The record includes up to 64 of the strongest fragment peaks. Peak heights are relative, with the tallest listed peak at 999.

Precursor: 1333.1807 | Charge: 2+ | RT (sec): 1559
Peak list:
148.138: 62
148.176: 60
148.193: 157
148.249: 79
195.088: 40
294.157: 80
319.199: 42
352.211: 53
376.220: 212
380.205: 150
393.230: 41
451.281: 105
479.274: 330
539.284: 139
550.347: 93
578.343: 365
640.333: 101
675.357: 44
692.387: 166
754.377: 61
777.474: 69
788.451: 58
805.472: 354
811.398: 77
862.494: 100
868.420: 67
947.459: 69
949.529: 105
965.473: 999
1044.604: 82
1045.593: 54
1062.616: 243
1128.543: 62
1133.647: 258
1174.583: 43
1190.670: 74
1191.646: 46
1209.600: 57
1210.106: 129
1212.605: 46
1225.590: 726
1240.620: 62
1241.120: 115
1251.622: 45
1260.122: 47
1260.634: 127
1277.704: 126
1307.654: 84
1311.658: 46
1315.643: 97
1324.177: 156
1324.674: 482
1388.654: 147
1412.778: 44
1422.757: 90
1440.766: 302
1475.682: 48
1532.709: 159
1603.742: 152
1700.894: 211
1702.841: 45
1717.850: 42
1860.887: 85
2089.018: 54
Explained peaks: 319.199: y3+ +ATK, 376.220: y4+ +G, 539.284: y5+ +Y, 640.333: y6+ +T, 754.377: y7+ +N, 811.398: y8+ +G, 868.420: y9+ +G, 965.473: y10+ +P, 1128.543: y11+ +Y, 1225.590: y12+ +P, 1388.654: y13+ +Y, 1475.682: y14+ +S, 1532.709: y15+ +G, 1603.742: y16+ +A, 1860.887: y19+ +GSI, 1240.620: y25++, 380.205: b4+, 479.274: b5+ +V, 578.343: b6+ +V, 692.387: b7+ +N, 805.472: b8+ +L, 862.494: b9+ +G, 949.529: b10+ +S, 1062.616: b11+ +I, 1133.647: b12+ +A, 1190.670: b13+ +G, 1277.704: b14+ +S, 1440.766: b15+ +Y, 1700.894: b17+ +PY, 1209.600: b25++, 1260.122: b26++ +T, 947.459: y10-H2O+, 675.357: b7-NH3+, 788.451: b8-NH3+, 1044.604: b11-H2O+, 1045.593: b11-NH3+, 1422.757: b15-H2O+, 1251.622: b26-NH3++, 352.211: a4+, 451.281: a5+, 550.347: a6+, 777.474: a8+, 1412.778: a15+, 1324.177: precursor-H2O++, 1324.674: precursor-NH3++, 195.088: internal-GH, 294.157: internal-GHV, 1210.106: b25++ M+1, 1241.120: y25++ M+1, 1260.634: b26++ M+1
Putative peptide: GKGHVVNLGSIAGSYPYPGGNTYGATK [0.99]
Elemental formula: C119H181N33O37
Calculated mass: 2664.3296 Da
Precursor error: +6.5 ppm
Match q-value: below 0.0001
From protein: Oxidoreductase, short-chain dehydrogenase/reductase family (DVU_1784, Q72B54)
Residues: 128-154
Taxon: Nitratidesulfovibrio vulgaris
Precursor neutral mass: 2664.347 Da

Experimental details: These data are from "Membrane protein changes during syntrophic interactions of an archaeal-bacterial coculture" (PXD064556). Species in the dataset: Nitratidesulfovibrio vulgaris str. Hildenborough and Methanococcus maripaludis S2. Experimental condition: material: whole cells; medium: CCMA medium, anaerobic, 37 °C; time: stationary phase. Proteolysis was carried out with trypsin. Peptides were fragmented with HCD and the spectra were recorded on Orbitrap Exploris 480.